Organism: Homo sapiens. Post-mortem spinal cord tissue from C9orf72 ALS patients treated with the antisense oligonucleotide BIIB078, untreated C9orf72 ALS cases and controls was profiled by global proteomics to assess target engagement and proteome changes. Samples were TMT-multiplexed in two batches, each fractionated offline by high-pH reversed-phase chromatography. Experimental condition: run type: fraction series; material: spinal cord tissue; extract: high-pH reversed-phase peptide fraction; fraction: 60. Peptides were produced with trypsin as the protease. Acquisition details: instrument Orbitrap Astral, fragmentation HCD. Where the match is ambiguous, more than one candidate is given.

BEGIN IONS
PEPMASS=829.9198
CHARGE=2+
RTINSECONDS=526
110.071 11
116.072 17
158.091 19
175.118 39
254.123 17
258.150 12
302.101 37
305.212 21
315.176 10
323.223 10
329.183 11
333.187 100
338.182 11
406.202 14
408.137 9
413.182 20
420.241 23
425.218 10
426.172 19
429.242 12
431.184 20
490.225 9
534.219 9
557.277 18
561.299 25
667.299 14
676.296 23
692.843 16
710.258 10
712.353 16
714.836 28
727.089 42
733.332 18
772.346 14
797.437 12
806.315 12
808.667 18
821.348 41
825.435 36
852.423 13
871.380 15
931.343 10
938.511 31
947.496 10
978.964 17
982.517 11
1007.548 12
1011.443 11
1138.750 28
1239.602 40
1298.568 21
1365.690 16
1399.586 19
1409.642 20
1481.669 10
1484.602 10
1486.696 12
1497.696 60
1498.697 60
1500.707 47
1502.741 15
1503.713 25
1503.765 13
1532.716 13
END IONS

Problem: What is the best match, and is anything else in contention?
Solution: [+304.2071]-DYELLC[+57.0215]LDGTR
How sure: secure
Competing matches: nothing close

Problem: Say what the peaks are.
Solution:
158.091 y1-NH3
175.118 y1
305.212 intact tag
315.176 y3-H2O
333.187 y3
420.241 b1
431.184 y4-NH3
561.299 y5
712.353 b3
797.437 a4
825.435 b4
938.511 b5
947.496 y8
1239.602 y10

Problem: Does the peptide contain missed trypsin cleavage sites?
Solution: The peptide contains none.